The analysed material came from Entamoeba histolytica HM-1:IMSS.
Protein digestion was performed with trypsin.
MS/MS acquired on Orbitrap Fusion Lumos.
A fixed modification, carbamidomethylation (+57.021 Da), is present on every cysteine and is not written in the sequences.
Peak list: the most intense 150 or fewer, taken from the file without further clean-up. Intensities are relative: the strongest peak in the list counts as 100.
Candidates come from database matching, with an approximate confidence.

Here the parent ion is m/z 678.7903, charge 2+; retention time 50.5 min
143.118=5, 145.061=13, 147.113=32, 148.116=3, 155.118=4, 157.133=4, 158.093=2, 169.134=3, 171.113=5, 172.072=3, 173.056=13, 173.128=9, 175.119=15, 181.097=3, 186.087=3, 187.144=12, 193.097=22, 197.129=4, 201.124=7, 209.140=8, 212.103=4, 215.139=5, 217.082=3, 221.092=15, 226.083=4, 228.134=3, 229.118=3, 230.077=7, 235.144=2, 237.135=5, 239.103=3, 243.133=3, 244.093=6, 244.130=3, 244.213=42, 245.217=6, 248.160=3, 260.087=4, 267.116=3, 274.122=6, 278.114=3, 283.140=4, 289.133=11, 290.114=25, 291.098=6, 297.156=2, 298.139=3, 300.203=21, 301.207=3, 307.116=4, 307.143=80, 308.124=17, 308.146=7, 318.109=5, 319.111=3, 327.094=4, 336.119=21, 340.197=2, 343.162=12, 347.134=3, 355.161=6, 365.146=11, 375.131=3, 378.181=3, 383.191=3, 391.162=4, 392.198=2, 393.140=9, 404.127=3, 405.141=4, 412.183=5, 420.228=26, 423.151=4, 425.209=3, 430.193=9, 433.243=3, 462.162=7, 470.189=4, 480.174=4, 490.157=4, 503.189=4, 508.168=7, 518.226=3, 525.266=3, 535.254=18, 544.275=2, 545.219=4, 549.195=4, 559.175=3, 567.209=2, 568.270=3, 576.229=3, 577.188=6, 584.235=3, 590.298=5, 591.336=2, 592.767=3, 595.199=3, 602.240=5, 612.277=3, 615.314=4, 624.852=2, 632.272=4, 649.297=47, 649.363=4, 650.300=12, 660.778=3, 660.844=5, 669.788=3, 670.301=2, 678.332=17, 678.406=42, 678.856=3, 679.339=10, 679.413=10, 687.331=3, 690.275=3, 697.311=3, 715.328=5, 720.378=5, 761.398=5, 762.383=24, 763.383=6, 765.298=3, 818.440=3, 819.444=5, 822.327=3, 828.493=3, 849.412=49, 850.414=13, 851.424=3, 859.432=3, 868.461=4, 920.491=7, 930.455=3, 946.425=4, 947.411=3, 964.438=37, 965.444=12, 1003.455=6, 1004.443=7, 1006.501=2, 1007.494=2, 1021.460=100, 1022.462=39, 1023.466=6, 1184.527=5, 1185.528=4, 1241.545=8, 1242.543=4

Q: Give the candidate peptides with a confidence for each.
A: N[Deamidated]GYGDSINDICK (confident)

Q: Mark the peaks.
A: 145.061: a2; 147.113: y1; 148.116: y1 isotope; 173.056: b2; 173.128: int(SI-CO); 193.097: int(GY-CO); 201.124: int(SI); 221.092: int(GY); 228.134: int(IN); 229.118: int(DI); 230.077: int(ND); 260.087: int(GDS); 274.122: int(IC); 278.114: int(GYG); 289.133: y2-H2O; 290.114: y2-NH3; 307.143: y2; 308.124: a3; 308.146: y2 isotope; 318.109: b3-H2O; 336.119: b3; 343.162: int(IND); 365.146: a4; 375.131: b4-H2O; 393.140: b4; 420.228: y3; 423.151: int(YGDS); 425.209: y7^2+; 430.193: int(DSIN); 480.174: a5; 490.157: b5-H2O; 503.189: int(NDIC); 508.168: b5; 518.226: y4-NH3; 535.254: y4; 567.209: a6; 577.188: b6-H2O; 592.767: y10^2+; 595.199: b6; 612.277: y11-H2O^2+; 632.272: y5-NH3; 649.297: y5; 650.300: y5 isotope; 669.788: p-H2O^2+; 690.275: b7-H2O; 762.383: y6; 763.383: y6 isotope; 822.327: b8; 849.412: y7; 850.414: y7 isotope; 851.424: y7 2nd isotope; 946.425: y8-H2O; 947.411: y8-NH3; 964.438: y8; 965.444: y8 isotope; 1003.455: y9-H2O; 1004.443: y9-NH3; 1021.460: y9; 1022.462: y9 isotope; 1023.466: y9 2nd isotope; 1184.527: y10; 1185.528: y10 isotope; 1241.545: y11; 1242.543: y11 isotope

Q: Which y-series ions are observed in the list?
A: y1, y2, y3, y4, y5, y6, y7, y8, y9, y10 and y11.